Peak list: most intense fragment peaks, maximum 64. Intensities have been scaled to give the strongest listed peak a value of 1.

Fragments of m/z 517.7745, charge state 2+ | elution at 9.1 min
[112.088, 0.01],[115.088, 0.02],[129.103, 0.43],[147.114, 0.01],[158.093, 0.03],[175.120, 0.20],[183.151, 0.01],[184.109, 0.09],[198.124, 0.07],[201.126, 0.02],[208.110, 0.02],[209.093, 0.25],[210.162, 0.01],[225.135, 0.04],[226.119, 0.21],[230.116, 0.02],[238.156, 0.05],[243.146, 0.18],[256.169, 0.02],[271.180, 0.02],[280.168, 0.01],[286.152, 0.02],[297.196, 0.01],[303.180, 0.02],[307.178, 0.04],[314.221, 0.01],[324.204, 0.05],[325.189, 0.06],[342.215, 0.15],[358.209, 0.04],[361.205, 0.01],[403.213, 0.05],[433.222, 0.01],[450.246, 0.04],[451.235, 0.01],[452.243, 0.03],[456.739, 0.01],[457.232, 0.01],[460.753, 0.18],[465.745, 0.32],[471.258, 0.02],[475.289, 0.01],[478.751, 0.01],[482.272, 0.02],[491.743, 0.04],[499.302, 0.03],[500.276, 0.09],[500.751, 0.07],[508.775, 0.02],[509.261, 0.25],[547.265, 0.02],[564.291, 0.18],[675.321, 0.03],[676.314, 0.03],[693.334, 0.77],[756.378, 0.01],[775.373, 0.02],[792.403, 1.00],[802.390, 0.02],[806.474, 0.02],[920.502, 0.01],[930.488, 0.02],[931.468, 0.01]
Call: NKVENFQR, high, 99%
Molecular formula: C44H71N15O14 | Calculated mass: 1033.5305 Da | Cleavages seen: 7 of 7 | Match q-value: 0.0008 | Measured neutral mass: 1033.534 Da
Explained peaks: 175.120 is y1 | 303.180 is y2 | 450.246 is y3 | 564.291 is y4 | 693.334 is y5 | 792.403 is y6 | 920.502 is y7 | 460.753 is y7²⁺ | 243.146 is b2 | 342.215 is b3 | 471.258 is b4 | 158.093 is y1-NH3 | 286.152 is y2-NH3 | 433.222 is y3-NH3 | 547.265 is y4-NH3 | 675.321 is y5-H2O | 676.314 is y5-NH3 | 775.373 is y6-NH3 | 452.243 is y7-NH3²⁺ | 225.135 is b2-H2O | 226.119 is b2-NH3 | 324.204 is b3-H2O | 325.189 is b3-NH3 | 314.221 is a3 | 509.261 is parent-NH3²⁺ | 112.088 is Imm-R-NH3

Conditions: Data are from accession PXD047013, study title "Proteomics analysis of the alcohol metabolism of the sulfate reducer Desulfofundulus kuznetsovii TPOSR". Species sampled: Desulfofundulus sp. TPOSR. Experimental condition: strain: TPOSR (DSM 110707); genome: GCF_011393055.1; material: cells; treatment: lactate (20 mM) as electron donor; time: mid-exponential phase. Protease used: trypsin. Measured on Orbitrap Exploris 480 (HCD).